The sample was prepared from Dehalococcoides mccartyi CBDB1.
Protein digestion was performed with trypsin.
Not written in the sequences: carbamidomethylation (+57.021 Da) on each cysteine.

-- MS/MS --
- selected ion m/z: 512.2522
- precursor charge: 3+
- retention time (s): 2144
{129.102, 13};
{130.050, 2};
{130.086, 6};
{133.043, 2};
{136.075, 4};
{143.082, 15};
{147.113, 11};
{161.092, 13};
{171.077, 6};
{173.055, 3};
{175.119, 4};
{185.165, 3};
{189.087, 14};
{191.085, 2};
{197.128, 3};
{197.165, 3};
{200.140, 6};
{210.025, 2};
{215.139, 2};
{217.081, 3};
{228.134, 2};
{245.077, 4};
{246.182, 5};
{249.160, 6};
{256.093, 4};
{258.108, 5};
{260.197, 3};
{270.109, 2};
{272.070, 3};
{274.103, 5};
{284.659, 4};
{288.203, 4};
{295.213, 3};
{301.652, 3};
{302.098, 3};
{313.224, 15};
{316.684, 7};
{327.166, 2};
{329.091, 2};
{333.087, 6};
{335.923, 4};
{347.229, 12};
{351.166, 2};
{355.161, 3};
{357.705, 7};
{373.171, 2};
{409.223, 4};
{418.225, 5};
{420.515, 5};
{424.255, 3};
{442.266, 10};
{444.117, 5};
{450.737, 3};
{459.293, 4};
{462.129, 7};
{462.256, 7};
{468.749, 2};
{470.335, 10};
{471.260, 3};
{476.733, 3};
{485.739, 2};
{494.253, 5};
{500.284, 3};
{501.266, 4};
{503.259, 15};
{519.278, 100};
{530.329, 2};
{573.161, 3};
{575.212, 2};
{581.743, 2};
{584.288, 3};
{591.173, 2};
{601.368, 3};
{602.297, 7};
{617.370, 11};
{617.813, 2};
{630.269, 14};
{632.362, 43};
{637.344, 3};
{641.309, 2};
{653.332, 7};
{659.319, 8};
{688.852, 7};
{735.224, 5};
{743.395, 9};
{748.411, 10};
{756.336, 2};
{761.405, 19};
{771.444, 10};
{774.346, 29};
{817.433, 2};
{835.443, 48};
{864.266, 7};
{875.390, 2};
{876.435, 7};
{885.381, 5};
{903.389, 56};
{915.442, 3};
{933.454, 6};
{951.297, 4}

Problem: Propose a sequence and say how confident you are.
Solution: KAIECGDELGDTVK
Match confidence: 99%

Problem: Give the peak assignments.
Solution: y5 (519.28) | b8 (903.39) | y6 (632.36) | b7 (774.35) | y7 (761.41) | b3 (313.22) | internal-DT-CO (189.09) | y1-H2O (129.10) | y3 (347.23) | y1 (147.11) | b4 (442.27) | y7-H2O (743.40) | b6 (659.32) | y6(2+) (316.68) | b5 (602.30) | y4 (462.26) | internal-ECGD (462.13) | y8 (876.44) | internal-CGD (333.09) | y9 (933.45) | b2 (200.14) | y1-NH3 (130.09) | b8-H2O (885.38) | internal-GDT (274.10) | y2 (246.18) | internal-DE (245.08) | y5-H2O (501.27) | internal-GDT-H2O (256.09) | internal-GDE (302.10) | b3-H2O (295.21) | b5-H2O (584.29) | internal-DT (217.08) | b4-H2O (424.26) | b5(2+) (301.65) | internal-GD (173.06) | y9-H2O (915.44) | b6-H2O (641.31) | imm. C(cam) (133.04) | b7-H2O (756.34) | a8 (875.39) | internal-GDTV (373.17)